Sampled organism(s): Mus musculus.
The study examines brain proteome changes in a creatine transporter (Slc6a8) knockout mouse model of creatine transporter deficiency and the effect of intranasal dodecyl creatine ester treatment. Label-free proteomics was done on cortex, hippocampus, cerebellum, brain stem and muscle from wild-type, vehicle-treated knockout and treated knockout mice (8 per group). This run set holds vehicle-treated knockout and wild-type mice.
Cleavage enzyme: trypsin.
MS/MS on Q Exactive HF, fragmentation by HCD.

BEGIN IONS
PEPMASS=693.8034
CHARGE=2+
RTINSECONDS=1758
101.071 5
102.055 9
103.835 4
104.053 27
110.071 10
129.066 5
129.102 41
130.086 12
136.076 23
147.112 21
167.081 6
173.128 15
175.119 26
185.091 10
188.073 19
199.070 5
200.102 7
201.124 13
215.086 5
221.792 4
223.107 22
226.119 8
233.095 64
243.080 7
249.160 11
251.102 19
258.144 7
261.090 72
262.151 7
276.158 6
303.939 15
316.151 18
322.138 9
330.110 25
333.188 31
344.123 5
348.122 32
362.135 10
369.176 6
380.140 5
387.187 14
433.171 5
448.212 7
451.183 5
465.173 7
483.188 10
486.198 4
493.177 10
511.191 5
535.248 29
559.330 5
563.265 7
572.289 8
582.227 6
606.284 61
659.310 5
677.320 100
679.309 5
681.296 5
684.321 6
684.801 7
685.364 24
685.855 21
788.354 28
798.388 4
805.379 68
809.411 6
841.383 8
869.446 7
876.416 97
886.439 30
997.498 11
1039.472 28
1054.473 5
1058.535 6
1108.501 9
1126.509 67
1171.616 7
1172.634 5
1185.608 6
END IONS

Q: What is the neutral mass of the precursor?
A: 1385.592 Da, calculated as (m/z − 1.00728) × 2.

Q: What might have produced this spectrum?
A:
1. MESYAQAASDASR, 0.99

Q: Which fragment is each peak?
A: Q immonium (101.071) | E immonium (102.055) | M immonium (104.053) | Y immonium (136.076) | y1 (175.119) | int. AQ (200.102) | int. SY-CO (223.107) | a2 (233.095) | b2-H2O (243.080) | int. SY (251.102) | b2 (261.090) | y2 (262.151) | int. SYA (322.138) | b3-H2O (330.110) | y3 (333.188) | b3 (348.122) | y4 (448.212) | int. ESYA (451.183) | b4-H2O (493.177) | y5 (535.248) | b5 (582.227) | y6 (606.284) | y7-H2O (659.310) | y7 (677.320) | precursor-H2O^2 (684.801) | y8-NH3 (788.354) | y8 (805.379) | y9 (876.416) | y10 (1039.472) | y11-H2O (1108.501) | y11 (1126.509)

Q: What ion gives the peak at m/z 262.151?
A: At m/z 262.151 the ion is y2, which denotes the last 2 residues (SR), charge 1+.

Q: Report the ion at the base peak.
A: The ion at m/z 677.320 is y7, corresponding to the last 7 residues (AASDASR), charge 1+.

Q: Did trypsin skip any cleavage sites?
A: Count: 0.